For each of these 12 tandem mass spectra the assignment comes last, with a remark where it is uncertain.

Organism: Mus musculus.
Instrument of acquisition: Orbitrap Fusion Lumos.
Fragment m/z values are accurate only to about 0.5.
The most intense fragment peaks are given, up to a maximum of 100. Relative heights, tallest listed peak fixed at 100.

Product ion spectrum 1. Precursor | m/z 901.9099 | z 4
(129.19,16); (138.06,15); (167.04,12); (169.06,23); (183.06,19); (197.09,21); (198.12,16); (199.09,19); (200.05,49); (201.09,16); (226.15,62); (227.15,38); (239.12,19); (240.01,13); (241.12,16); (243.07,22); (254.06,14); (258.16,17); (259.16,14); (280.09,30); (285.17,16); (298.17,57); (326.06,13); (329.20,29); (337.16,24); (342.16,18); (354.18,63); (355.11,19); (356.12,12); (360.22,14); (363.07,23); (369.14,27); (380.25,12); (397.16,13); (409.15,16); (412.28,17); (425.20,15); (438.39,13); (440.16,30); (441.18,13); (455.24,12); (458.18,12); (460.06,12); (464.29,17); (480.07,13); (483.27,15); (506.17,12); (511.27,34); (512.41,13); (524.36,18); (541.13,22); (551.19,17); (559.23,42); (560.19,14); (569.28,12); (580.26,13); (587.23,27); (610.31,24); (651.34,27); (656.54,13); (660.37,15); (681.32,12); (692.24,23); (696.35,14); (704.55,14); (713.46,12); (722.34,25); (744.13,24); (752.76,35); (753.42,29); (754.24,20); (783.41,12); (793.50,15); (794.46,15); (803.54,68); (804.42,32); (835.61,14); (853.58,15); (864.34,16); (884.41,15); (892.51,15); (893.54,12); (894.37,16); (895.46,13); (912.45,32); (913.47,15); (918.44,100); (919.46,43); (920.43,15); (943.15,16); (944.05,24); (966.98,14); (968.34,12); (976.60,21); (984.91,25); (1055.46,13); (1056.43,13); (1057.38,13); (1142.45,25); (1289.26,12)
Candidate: unidentified

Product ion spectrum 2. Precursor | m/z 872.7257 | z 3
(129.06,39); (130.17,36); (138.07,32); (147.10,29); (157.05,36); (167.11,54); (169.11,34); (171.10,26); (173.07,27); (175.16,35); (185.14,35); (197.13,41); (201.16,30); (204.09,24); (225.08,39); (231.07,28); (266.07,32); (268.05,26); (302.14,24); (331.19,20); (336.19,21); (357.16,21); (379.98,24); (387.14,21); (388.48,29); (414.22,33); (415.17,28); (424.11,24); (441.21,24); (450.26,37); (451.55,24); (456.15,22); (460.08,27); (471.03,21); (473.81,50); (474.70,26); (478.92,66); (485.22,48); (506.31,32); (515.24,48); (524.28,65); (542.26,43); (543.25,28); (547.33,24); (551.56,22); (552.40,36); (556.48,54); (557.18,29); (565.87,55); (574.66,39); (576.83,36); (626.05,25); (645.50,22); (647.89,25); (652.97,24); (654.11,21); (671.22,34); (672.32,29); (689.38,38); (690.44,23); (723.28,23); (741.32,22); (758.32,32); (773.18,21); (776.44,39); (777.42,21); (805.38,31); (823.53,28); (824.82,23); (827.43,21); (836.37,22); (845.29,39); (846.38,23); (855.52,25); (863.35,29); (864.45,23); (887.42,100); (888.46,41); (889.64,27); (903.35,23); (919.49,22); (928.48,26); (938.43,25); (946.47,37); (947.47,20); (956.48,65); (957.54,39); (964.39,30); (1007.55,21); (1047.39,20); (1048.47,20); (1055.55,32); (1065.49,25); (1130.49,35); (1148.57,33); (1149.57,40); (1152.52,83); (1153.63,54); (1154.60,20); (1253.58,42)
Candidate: HSSETFSSTTTVTPVS(ph)PSFAHNSK
Posterior probability: 90%
Lower-ranked matches: none found
Protein: Insulin receptor substrate 2 (Irs2, P81122); Species: Mus musculus
Identified fragments:
147.10 y1
197.13 a2
225.08 b2
331.19 y3-NH3
441.21 b4
485.22 y4
542.26 b5
556.48 y5
626.05 y11++
689.38 b6
776.44 b7 or y14++
863.35 b8
887.42 y8
888.46 y8 M+1
956.48 y9-H3PO4
964.39 b9 or y18++
1055.55 y10-H3PO4
1065.49 b10

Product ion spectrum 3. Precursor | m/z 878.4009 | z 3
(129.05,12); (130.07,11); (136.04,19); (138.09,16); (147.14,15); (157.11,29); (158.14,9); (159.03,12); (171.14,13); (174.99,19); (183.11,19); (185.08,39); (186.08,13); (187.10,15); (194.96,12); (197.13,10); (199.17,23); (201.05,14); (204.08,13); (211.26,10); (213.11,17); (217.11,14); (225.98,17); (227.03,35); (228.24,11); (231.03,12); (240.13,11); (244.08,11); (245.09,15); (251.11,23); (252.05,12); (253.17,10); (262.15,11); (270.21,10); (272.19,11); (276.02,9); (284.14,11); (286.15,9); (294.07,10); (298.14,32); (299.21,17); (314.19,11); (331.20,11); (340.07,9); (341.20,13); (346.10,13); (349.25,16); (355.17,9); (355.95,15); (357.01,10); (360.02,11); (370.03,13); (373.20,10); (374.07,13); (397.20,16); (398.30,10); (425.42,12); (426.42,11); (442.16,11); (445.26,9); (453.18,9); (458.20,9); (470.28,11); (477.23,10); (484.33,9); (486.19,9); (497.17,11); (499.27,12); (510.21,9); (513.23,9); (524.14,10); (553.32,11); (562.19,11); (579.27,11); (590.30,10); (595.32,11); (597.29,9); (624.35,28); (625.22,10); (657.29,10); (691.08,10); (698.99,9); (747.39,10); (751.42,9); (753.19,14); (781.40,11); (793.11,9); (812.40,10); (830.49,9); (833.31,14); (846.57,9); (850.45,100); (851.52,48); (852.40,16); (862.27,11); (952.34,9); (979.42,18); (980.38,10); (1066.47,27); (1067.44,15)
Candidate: AILVSES(ph)SIETEDLSEPEFQSSR
Posterior probability: 45%
Lower-ranked matches: AILVSESS(ph)IETEDLSEPEFQSSR (confidence 35%); AILVSESSIET(ph)EDLSEPEFQSSR (confidence 10%); AILVS(ph)ESSIETEDLSEPEFQSSR (confidence 10%)
Protein: KICSTOR complex protein SZT2 (Szt2, A2A9C3); Species: Mus musculus
Identified fragments (first sequence):
157.11 a2 or y1-H2O
185.08 b2
262.15 y2
270.21 a3
298.14 b3
349.25 y3
397.20 b4
477.23 y4
484.33 b5
624.35 y5
625.22 y5 M+1
753.19 y6
850.45 y7
851.52 y7 M+1
979.42 y8
1066.47 y9
1067.44 y9 M+1

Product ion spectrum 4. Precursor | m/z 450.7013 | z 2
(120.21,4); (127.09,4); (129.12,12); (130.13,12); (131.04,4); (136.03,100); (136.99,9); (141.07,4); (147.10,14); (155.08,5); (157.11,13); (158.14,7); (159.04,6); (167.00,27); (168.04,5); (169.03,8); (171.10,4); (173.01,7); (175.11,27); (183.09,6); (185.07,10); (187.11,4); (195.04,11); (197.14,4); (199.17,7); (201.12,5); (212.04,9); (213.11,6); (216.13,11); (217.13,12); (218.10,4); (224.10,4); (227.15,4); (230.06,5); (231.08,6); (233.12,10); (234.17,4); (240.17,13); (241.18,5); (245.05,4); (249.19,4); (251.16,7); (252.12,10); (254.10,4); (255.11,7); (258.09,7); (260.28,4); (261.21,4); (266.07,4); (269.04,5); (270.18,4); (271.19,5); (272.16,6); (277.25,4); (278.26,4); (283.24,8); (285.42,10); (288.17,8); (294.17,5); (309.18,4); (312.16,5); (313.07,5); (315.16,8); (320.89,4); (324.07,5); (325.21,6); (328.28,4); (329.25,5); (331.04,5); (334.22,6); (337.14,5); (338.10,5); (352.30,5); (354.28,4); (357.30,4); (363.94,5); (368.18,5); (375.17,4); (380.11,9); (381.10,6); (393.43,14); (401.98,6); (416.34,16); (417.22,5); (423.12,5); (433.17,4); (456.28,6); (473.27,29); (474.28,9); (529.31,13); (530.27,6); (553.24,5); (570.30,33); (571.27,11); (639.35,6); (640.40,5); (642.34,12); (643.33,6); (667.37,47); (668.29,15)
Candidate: YS(ph)PGQLR
Posterior probability: 98%
Lower-ranked matches: none found
Protein: Matrix-remodeling-associated protein 7 (Mxra7, Q9CZH7); Species: Mus musculus
Identified fragments:
157.11 y1-H2O
175.11 y1
233.12 b2-H3PO4
288.17 y2
331.04 b2
416.34 y3
417.22 y3 M+1
473.27 y4
474.28 y4 M+1
570.30 y5
571.27 y5 M+1
639.35 y6-H3PO4

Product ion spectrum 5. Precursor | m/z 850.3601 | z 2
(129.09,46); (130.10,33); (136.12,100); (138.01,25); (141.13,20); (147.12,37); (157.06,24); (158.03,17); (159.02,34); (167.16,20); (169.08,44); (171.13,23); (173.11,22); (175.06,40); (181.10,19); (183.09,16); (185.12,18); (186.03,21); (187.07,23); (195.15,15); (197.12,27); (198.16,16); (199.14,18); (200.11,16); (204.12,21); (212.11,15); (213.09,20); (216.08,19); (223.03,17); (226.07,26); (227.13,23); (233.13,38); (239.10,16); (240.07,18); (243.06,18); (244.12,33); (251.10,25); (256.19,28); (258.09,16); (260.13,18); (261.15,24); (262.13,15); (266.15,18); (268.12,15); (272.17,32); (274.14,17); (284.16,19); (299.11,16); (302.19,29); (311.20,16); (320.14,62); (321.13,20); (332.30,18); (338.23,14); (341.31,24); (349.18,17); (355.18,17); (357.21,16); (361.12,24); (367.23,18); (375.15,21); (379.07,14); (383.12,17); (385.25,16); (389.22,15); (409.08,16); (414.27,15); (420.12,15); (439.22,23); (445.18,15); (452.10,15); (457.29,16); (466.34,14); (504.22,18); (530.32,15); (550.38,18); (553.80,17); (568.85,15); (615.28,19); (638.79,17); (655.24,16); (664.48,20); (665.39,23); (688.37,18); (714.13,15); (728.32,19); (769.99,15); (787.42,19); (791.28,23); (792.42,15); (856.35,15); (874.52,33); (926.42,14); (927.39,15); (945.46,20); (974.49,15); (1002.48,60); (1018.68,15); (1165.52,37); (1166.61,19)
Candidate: YSSVYGASVS(ph)DEDLK
Posterior probability: 90%
Lower-ranked matches: YSSVYGAS(ph)VSDEDLK (confidence 10%)
Protein: MICOS complex subunit Mic19 (Chchd3, Q9CRB9); Species: Mus musculus
Identified fragments (first sequence):
129.09 y1-H2O
147.12 y1
223.03 a2
233.13 b2-H2O
251.10 b2
260.13 y2
320.14 b3-H2O
338.23 b3
375.15 y3
504.22 y4
688.37 y6-H3PO4
728.32 b7
787.42 y7-H3PO4
874.52 y8-H3PO4
945.46 y9-H3PO4
1002.48 y10-H3PO4
1165.52 y11-H3PO4
1166.61 y11-H3PO4 M+1

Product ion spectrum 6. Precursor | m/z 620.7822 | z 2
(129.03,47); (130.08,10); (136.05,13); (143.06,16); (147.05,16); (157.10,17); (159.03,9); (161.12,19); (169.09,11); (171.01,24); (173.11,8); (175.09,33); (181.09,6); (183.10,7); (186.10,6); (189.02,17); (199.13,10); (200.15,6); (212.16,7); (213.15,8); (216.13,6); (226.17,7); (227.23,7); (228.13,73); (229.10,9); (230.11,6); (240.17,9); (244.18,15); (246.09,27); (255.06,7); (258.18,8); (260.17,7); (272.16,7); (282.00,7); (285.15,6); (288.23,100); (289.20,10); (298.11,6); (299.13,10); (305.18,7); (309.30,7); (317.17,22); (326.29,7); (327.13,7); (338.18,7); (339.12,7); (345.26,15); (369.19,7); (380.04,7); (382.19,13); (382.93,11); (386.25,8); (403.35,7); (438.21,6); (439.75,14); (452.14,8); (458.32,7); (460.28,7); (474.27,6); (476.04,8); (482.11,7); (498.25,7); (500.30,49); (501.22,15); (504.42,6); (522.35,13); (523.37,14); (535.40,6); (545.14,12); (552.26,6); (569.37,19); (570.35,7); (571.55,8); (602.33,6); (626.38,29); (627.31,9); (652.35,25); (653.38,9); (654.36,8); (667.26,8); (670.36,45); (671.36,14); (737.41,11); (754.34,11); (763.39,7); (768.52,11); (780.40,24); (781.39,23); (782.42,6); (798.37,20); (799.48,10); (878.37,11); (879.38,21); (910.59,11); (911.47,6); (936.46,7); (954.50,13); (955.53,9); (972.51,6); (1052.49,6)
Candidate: STGVQTS(ph)PDLR
Posterior probability: 99%
Lower-ranked matches: none found
Protein: Inhibitory synaptic factor 2A (Insyn2a, Q3USH1); Species: Mus musculus
Identified fragments:
157.10 y1-H2O
161.12 a2
171.01 b2-H2O
175.09 y1
189.02 b2
228.13 b3-H2O
246.09 b3
285.15 y5-H3PO4++
288.23 y2
317.17 a4
327.13 b4-H2O
345.26 b4
403.35 y3
498.25 y8++
500.30 y4
501.22 y4 M+1
569.37 y5-H3PO4
570.35 y5-H3PO4 M+1
667.26 y5
670.36 y6-H3PO4
671.36 y6-H3PO4 M+1
798.37 y7-H3PO4
799.48 y7-H3PO4 M+1
878.37 y7-H2O
879.38 y7-NH3
954.50 y9-H3PO4
955.53 y9-H3PO4 M+1
1052.49 y9

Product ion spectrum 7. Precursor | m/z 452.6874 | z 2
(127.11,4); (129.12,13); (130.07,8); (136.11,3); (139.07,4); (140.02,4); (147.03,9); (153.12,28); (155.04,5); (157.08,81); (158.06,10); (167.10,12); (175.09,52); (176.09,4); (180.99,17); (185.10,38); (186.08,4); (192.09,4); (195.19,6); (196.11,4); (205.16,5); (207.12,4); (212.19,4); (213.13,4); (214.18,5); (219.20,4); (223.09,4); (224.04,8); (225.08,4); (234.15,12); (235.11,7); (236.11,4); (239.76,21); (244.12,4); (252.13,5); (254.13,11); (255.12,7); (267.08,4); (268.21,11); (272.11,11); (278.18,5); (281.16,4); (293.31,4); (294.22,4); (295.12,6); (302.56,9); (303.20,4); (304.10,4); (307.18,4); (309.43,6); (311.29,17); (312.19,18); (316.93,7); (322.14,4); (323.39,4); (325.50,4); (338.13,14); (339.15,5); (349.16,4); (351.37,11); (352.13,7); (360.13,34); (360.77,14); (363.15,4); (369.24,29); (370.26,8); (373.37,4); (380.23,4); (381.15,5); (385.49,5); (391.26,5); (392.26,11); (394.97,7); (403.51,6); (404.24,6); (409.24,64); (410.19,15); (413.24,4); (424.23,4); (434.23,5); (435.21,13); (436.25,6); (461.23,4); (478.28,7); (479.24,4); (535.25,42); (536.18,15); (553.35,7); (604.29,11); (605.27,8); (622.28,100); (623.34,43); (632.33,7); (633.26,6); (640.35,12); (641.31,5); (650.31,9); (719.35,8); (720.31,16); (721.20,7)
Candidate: SPSGS(ph)PHR
Posterior probability: 98%
Lower-ranked matches: none found
Identified fragments:
157.08 a2
167.10 b2-H2O
175.09 y1
185.10 b2
239.76 y4-H3PO4++
244.12 a3
254.13 b3-H2O
268.21 y5-H3PO4++
272.11 b3
294.22 y2-H2O
295.12 y2-NH3
312.19 y2
360.77 y6++
391.26 y3-H2O
392.26 y3-NH3
409.24 y3
410.19 y3 M+1
478.28 y4-H3PO4
535.25 y5-H3PO4
536.18 y5-H3PO4 M+1
622.28 y6-H3PO4
623.34 y6-H3PO4 M+1
632.33 b7-H3PO4
719.35 y7-H3PO4
720.31 y6
721.20 y6 M+1

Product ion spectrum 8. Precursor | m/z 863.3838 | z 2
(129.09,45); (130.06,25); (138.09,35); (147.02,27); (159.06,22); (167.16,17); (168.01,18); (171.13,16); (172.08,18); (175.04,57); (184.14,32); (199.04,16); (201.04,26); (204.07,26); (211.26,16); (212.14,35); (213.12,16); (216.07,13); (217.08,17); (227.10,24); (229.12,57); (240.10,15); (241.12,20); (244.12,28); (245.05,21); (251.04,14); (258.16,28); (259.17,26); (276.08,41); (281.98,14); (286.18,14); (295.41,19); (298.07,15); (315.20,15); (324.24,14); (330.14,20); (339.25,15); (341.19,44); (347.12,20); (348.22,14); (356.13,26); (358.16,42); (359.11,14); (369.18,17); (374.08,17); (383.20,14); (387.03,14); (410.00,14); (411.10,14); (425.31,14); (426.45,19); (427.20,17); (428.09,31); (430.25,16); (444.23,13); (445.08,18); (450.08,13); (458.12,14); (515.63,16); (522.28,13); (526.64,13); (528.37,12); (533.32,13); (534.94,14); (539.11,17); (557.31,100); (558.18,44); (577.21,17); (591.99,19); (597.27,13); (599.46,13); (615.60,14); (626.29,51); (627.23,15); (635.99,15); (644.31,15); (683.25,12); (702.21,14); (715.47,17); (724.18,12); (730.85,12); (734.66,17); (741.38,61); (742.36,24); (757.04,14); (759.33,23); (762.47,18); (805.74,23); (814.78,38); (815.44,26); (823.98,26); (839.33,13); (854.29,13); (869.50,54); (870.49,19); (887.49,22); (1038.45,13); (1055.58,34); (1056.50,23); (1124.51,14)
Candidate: NNESQWKDS(ph)PLATR
Posterior probability: 99%
Lower-ranked matches: none found
Protein: Ubiquitin conjugation factor E4 B (Ube4b, Q9ES00); Species: Mus musculus
Identified fragments:
159.06 imm W
175.04 y1
201.04 a2
212.14 b2-NH3
229.12 b2
258.16 y2-H2O
276.08 y2
330.14 a3 or y3-NH3
341.19 b3-NH3
347.12 y3
358.16 b3
359.11 b3 M+1
427.20 b4-H2O
428.09 b4-NH3
445.08 b4
557.31 y5
558.18 y5 M+1
626.29 y6-H3PO4
627.23 y6-H3PO4 M+1
724.18 y6
741.38 y7-H3PO4
759.33 b6
814.78 p-H3PO4++
839.33 y7
854.29 p-H2O++
869.50 y8-H3PO4
870.49 y8-H3PO4 M+1
887.49 b7
1055.58 y9-H3PO4
1056.50 y9-H3PO4 M+1

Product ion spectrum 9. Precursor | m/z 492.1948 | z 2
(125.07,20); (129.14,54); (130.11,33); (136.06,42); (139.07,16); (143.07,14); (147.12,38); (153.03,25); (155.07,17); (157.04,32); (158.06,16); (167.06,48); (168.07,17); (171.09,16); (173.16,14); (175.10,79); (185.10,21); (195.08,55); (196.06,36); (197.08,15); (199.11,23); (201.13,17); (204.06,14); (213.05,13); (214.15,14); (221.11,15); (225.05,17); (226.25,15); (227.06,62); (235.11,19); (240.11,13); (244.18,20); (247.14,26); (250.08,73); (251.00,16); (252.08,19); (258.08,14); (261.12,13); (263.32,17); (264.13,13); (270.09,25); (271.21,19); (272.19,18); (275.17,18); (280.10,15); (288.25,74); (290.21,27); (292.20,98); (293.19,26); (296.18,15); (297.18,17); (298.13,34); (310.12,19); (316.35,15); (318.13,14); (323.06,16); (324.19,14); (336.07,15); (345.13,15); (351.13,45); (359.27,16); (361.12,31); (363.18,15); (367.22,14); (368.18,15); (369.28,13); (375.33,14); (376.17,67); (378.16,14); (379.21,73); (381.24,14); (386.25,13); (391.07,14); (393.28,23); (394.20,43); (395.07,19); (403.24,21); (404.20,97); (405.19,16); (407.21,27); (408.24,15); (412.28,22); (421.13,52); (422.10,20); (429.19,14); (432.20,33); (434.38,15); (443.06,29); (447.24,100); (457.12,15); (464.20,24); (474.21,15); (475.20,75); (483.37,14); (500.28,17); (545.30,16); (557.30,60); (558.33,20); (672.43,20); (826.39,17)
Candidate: no peptide assigned

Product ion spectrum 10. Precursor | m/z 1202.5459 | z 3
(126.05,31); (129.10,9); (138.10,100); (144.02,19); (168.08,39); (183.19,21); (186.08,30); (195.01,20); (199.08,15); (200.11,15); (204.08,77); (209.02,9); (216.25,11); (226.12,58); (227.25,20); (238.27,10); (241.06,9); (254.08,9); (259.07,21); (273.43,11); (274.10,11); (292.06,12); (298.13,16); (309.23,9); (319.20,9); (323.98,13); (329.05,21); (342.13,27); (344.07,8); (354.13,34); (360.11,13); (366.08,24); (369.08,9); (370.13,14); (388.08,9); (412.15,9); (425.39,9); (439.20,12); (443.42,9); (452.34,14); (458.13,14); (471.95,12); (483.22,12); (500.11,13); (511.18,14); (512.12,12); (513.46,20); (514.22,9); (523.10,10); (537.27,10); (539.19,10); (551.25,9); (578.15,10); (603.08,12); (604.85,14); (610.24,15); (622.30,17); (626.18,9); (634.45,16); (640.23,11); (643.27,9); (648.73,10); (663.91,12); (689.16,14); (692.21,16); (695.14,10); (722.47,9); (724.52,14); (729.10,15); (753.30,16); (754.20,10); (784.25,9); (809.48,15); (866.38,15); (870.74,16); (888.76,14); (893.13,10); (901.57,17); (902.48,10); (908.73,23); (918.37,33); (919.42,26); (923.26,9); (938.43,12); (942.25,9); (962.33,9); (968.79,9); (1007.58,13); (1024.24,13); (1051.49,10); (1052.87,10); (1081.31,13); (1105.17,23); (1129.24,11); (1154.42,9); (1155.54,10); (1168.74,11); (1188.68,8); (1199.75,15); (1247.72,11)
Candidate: none found

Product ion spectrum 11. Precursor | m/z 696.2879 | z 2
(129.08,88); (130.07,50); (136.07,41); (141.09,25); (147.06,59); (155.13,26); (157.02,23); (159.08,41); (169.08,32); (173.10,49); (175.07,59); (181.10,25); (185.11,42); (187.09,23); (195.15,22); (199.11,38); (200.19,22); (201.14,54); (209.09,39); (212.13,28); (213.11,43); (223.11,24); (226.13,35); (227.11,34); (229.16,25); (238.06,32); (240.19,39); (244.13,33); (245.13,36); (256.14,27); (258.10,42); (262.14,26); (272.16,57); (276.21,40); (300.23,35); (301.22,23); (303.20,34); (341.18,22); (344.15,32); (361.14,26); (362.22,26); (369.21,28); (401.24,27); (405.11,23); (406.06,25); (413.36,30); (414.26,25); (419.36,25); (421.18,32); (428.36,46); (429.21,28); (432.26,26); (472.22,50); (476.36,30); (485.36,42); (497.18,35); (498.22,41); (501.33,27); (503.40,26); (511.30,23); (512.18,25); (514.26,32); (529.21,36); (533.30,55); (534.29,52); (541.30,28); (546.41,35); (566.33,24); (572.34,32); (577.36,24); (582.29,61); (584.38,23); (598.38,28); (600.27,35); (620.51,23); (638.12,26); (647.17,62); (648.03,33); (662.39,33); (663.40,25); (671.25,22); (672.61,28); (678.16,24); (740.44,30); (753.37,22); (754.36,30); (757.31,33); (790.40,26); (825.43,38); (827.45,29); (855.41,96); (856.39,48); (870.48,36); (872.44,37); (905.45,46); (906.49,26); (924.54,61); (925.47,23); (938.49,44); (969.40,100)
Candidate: RTT(ph)SCT(ph)PGRPR
Posterior probability: 65%
Lower-ranked matches: RTT(ph)S(ph)CTPGRPR (confidence 15%); RT(ph)TSCT(ph)PGRPR (confidence 5%)
Identified fragments (first sequence):
129.08 a1
157.02 y1-H2O
175.07 y1
258.10 b2
272.16 y2
341.18 b3-H3PO4
421.18 b3-H2O
428.36 y3 or y8-H3PO4++
485.36 y4
582.29 y5
647.17 p-H3PO4++
855.41 y8-H3PO4
856.39 y8-H3PO4 M+1

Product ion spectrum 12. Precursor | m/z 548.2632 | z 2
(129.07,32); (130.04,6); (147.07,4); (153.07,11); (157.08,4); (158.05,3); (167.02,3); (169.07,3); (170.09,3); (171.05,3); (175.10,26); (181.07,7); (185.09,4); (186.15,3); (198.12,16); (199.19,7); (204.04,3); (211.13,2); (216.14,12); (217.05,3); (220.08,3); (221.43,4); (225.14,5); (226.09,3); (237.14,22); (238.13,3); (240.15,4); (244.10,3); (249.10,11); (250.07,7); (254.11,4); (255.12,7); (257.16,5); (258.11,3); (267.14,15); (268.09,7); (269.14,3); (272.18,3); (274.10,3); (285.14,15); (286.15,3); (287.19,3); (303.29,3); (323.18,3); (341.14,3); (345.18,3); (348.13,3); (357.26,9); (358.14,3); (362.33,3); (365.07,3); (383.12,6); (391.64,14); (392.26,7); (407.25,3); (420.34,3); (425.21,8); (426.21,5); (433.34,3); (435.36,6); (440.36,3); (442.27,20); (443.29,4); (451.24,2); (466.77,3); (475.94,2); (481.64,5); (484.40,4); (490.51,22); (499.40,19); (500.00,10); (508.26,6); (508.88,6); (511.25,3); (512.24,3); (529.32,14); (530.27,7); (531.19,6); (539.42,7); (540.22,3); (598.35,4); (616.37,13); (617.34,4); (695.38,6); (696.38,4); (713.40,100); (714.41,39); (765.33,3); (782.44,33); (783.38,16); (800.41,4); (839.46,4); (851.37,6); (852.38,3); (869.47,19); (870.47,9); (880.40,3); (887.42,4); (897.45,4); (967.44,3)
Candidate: KSS(ph)PSSPAVR
Posterior probability: 99%
Lower-ranked matches: none found
Protein: Trafficking protein particle complex subunit 14 (Trappc14, Q3UTZ3); Species: Mus musculus
Identified fragments:
157.08 y1-H2O
175.10 y1
198.12 b2-H2O
216.14 b2
257.16 y2-NH3
274.10 y2
285.14 b3-H3PO4
345.18 y3
357.26 y7++
365.07 b3-H2O
383.12 b3
391.64 y8-H3PO4++
425.21 y4-NH3
442.27 y4
443.29 y4 M+1
499.40 p-H3PO4++
529.32 y5
598.35 y6-H2O
616.37 y6
617.34 y6 M+1
695.38 y7-H2O
713.40 y7
714.41 y7 M+1
782.44 y8-H3PO4
783.38 y8-H3PO4 M+1
869.47 y9-H3PO4
870.47 y9-H3PO4 M+1
880.40 y8
967.44 y9